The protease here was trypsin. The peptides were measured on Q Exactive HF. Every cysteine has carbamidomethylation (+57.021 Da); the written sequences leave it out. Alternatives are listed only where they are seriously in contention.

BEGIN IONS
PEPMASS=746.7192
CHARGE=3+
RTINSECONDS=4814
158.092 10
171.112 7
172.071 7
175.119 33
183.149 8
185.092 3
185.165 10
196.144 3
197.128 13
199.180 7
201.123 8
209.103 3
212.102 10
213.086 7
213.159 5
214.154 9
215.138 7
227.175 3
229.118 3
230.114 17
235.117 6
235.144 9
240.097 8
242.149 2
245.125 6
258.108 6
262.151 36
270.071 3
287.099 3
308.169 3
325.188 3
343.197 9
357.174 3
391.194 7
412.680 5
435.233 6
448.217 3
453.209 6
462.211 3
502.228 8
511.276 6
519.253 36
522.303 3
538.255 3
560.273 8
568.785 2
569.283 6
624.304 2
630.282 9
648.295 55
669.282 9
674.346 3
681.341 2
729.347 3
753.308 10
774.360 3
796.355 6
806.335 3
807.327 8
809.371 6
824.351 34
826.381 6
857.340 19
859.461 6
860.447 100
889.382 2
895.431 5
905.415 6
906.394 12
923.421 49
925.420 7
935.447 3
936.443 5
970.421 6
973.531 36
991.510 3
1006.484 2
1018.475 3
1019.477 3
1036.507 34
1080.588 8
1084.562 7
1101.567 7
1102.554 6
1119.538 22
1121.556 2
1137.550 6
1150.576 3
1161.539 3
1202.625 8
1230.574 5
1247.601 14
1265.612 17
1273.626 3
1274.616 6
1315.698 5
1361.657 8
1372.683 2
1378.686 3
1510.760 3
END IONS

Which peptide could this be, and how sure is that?
NGDDLTHAVLTQIIVEQESR 0.99

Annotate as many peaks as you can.
m/z 158.092: y(1)-NH3
m/z 171.112: internal AV
m/z 172.071: b(2)
m/z 175.119: y(1)
m/z 185.165: internal VL-CO
m/z 197.128: internal LT-H2O
m/z 199.180: internal II-CO
m/z 201.123: internal DL-CO
m/z 209.103: internal HA
m/z 212.102: internal TQ-H2O
m/z 213.159: internal VL
m/z 214.154: internal QI-CO
m/z 215.138: internal LT
m/z 227.175: internal II
m/z 229.118: internal DL
m/z 230.114: internal TQ
m/z 240.097: internal EQ-H2O
m/z 242.149: internal QI
m/z 245.125: y(2)-NH3
m/z 258.108: internal EQ
m/z 262.151: y(2)
m/z 270.071: b(3)-NH3
m/z 287.099: b(3)
m/z 308.169: internal HAV
m/z 325.188: internal LTQ-H2O
m/z 343.197: internal LTQ
m/z 357.174: internal VEQ
m/z 391.194: y(3)
m/z 412.680: b(8)^2
m/z 453.209: b(9)-H2O^2
m/z 462.211: b(9)^2
m/z 502.228: y(4)-NH3
m/z 519.253: y(4)
m/z 560.273: b(11)-H2O^2
m/z 569.283: b(11)^2
m/z 624.304: b(12)-H2O^2
m/z 630.282: y(5)-H2O
m/z 648.295: y(5)
m/z 681.341: b(13)-NH3^2
m/z 729.347: y(6)-H2O
m/z 753.308: b(7)
m/z 796.355: a(8)
m/z 806.335: b(8)-H2O
m/z 807.327: b(8)-NH3
m/z 824.351: b(8)
m/z 860.447: y(7)
m/z 895.431: a(9)
m/z 905.415: b(9)-H2O
m/z 906.394: b(9)-NH3
m/z 923.421: b(9)
m/z 973.531: y(8)
m/z 1019.477: b(10)-NH3
m/z 1036.507: b(10)
m/z 1084.562: y(9)-NH3
m/z 1119.538: b(11)-H2O
m/z 1137.550: b(11)
m/z 1202.625: y(10)
m/z 1247.601: b(12)-H2O
m/z 1265.612: b(12)
m/z 1361.657: b(13)-NH3
m/z 1378.686: b(13)

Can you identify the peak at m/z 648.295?
Peak m/z 648.295 -> y(5): the last 5 residues (EQESR), charge 1+.